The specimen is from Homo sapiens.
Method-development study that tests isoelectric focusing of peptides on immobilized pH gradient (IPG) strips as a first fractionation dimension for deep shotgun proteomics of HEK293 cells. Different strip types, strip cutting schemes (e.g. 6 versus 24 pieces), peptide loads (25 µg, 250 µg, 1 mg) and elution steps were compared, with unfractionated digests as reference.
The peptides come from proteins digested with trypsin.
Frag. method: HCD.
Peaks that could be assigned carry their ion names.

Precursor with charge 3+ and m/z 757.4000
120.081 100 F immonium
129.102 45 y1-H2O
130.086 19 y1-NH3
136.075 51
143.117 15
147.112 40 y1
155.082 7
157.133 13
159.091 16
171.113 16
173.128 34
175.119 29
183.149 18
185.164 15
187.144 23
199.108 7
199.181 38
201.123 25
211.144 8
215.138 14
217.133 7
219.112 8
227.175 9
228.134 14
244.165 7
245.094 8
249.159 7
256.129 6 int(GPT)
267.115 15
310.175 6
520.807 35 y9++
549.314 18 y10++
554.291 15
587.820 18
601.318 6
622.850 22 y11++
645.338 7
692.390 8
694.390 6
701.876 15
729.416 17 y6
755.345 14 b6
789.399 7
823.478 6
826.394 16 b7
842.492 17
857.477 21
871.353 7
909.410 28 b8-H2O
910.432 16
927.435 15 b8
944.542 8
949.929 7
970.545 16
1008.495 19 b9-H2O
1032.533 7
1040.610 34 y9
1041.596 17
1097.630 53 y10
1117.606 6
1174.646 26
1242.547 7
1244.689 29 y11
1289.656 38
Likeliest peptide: (+43.01)-M(+15.99)SLHNLATVFGPTLLRPSEK
Certainty: 90%
Next best: none in contention
Mods: carbamylation on the N-terminus and oxidation on M1; Theoretical neutral mass: 2269.1889 Da; Precursor mass error: -4.7 ppm; Explained intensity: 42%; Backbone bonds with an ion: 8 of 19; Protein match: Breakpoint cluster region protein (BCR, P11274); Species: Homo sapiens